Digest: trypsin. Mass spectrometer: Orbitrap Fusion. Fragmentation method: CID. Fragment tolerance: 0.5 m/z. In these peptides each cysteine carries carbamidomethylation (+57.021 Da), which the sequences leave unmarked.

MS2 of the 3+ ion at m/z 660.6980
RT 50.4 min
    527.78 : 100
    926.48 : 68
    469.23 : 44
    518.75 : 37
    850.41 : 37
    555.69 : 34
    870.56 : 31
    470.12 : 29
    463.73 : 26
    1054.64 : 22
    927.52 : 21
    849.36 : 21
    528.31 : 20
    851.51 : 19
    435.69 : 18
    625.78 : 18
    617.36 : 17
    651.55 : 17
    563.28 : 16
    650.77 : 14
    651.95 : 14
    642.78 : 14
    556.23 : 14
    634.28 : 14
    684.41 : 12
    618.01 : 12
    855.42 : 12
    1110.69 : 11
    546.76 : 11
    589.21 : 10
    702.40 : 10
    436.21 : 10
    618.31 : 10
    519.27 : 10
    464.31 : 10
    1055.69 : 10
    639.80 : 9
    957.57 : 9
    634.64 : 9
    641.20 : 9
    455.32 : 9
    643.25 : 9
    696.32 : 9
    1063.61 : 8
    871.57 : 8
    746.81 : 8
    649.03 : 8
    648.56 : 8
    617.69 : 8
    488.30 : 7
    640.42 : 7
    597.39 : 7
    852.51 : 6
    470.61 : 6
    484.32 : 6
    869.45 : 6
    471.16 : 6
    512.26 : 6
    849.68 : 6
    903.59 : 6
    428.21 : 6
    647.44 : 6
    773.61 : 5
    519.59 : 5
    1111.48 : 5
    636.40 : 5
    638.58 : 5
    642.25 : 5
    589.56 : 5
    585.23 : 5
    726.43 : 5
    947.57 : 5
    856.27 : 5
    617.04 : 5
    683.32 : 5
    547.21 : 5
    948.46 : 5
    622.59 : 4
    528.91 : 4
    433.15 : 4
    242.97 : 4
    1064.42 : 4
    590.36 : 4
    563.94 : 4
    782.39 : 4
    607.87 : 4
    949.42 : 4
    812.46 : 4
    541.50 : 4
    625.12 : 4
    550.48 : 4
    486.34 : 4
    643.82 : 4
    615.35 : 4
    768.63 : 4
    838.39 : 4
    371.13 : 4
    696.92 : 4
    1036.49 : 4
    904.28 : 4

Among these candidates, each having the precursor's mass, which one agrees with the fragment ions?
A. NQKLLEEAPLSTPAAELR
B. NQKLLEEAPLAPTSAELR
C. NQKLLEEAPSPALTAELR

Answer: C (NQKLLEEAPSPALTAELR).

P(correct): 0.99
Annotation:
m/z 527.78: y_10++
m/z 926.48: b_8
m/z 555.69: b_10++
m/z 870.56: y_8
m/z 463.73: b_8++
m/z 1054.64: y_10
m/z 927.52: b_8 M+1
m/z 563.28: y_11++
m/z 684.41: y_6-H2O
m/z 855.42: b_7
m/z 1110.69: b_10
m/z 589.21: y_5
m/z 702.40: y_6
m/z 1055.69: y_10 M+1
m/z 639.80: b_12++
m/z 957.57: y_9
m/z 696.32: b_13++
m/z 871.57: y_8 M+1
m/z 746.81: b_14++
m/z 488.30: y_4
m/z 597.39: b_5
m/z 484.32: b_4
m/z 903.59: b_17++
m/z 726.43: b_6
m/z 856.27: b_7 M+1
m/z 371.13: b_3